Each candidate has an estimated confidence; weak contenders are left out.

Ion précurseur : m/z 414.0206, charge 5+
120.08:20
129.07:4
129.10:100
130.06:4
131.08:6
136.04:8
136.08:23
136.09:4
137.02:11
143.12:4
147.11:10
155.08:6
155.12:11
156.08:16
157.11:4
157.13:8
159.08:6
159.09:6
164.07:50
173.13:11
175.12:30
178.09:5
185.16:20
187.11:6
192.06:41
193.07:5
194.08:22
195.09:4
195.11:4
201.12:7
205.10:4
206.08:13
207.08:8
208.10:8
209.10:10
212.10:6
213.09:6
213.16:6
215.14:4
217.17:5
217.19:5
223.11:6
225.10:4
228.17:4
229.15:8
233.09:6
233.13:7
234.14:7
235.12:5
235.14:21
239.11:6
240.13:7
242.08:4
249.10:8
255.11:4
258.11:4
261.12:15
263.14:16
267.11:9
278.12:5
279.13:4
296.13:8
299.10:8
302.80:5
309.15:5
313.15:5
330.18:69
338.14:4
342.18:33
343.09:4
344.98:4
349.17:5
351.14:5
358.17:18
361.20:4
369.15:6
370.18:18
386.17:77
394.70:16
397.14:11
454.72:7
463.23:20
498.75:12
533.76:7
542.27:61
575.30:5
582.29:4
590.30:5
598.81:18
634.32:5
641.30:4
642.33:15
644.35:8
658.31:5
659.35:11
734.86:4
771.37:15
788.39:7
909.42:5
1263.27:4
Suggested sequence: IVKQENSAISAHEAAGRER [near certain]
Modified residues: none
Theoretical neutral mass: 2065.0665 Da
Error: +0.1 ppm
Intensity explained: 29%
Bonds covered: 10 of 18
Order not fixed by the main ion series: I1-V2, K3-E5, N6-S7, A14-E18
Identified fragments: 157.11 -> y1-H2O, 175.12 -> y1, 185.16 -> a2, 213.16 -> b2, 278.12 -> internal SAH-H2O, 296.13 -> internal SAH, 309.15 -> y8^3, 330.18 -> y6^2, 338.14 -> internal AHE, 394.70 -> y7^2, 454.72 -> y8-NH3^2, 463.23 -> y8^2, 498.75 -> y9^2, 533.76 -> y10-NH3^2, 542.27 -> y10^2, 590.30 -> y11-NH3^2, 598.81 -> y11^2, 634.32 -> y12^2, 642.33 -> y6-NH3, 659.35 -> y6, 734.86 -> y14^2, 771.37 -> y7-NH3, 788.39 -> y7

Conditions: Sample details: material: conidial surface peptides (trypsin shaving); medium: potato dextrose agar. Digestion was done with trypsin. Mass spectrometer used: Q Exactive HF.